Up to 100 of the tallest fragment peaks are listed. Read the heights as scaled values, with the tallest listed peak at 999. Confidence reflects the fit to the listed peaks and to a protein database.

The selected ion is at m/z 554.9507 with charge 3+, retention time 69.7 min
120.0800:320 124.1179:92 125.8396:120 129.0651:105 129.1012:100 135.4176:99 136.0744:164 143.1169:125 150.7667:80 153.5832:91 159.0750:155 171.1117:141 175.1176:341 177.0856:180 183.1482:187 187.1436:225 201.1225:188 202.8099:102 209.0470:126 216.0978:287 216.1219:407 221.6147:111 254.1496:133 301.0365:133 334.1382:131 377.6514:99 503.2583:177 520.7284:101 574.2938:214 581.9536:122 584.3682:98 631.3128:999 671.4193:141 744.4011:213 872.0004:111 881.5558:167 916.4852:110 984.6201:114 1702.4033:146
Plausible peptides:
#1 SQFDAVGLTLGAEQAR, good
Elemental formula: C71H115N21O25 | Calculated monoisotopic mass: 1661.8373 Da | Error: -4.2 ppm | Share of listed intensity explained: 39% | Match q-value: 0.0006 | Source protein: Glutamate synthase [NADPH] small chain (gltD, A0A0K2GGQ9) | Position in protein: 229-244 | Taxon: Nitrospira moscoviensis | Residues whose order the peaks leave open: S1-Q2, F3-T9, E13-A15
What each peak is:
120.08 → F immonium
175.12 → y1
216.10 → b2
334.14 → internal-FDA
503.26 → y4
574.29 → y5
631.31 → y6
744.40 → y7

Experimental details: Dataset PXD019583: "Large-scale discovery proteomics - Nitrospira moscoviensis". Species sampled: Nitrospira moscoviensis. Sample conditions: run type: fraction series; strain: M-1; genome: NZ_CP011801.1; material: cells; medium: NOB mineral salts medium with nitrite; setting: membrane bioreactor, steady state; extract: soluble protein fraction, high pH reversed-phase fractionated; fraction: high pH fraction 5. Digest: trypsin. MS instrument: Q Exactive.